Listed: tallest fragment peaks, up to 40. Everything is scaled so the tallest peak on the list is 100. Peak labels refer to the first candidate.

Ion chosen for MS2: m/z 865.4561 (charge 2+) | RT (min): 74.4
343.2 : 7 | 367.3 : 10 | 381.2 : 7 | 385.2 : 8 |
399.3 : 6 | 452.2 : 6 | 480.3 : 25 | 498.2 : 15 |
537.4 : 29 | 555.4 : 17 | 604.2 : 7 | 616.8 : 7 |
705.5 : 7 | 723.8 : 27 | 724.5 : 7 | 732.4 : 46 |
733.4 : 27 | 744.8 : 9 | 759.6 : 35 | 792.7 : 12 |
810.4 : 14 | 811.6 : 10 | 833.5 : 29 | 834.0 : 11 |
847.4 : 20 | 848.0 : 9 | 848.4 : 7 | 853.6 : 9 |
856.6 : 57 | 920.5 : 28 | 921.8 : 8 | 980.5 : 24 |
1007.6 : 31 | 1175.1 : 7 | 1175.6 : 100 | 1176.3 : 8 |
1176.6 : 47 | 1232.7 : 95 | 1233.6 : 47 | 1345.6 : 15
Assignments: 732.4 = y6; 833.5 = y7; 920.5 = y8; 1007.6 = y9; 1175.6 = y11; 1232.7 = y12; 616.8 = y12^2+; 1345.6 = y13; 723.8 = y14^2+; 759.6 = y15^2+; 385.2 = b4; 555.4 = b6; 810.4 = b9; 367.3 = b4-H2O; 480.3 = b5-H2O; 537.4 = b6-H2O; 705.5 = b8-H2O; 792.7 = b9-H2O; 856.6 = precursor-H2O^2+; 733.4 = y6 13C; 1233.6 = y12 13C
Matches: {"IVATLGPASSTPEM[+15.9949]LAR": "99%"}
Chemical formula: C74H128N20O25S; Theoretical neutral mass: 1728.9080 Da; Intensity explained: 75%; Bonds covered: 9 of 16; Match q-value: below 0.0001; Protein: Pyruvate kinase (AB1Y20_019140, A0AB34JQV2); Position in protein: 71-87

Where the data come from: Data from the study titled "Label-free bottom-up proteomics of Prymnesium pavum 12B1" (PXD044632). Sample origin: Prymnesium parvum. Experimental condition: strain: 12B1; material: lyophilized cell pellet; extract: tryptic peptides (urea/SDS lysate). Digest: trypsin. Fragmentation: CID; instrument: Orbitrap Fusion. Fragment tolerance: 0.5 m/z.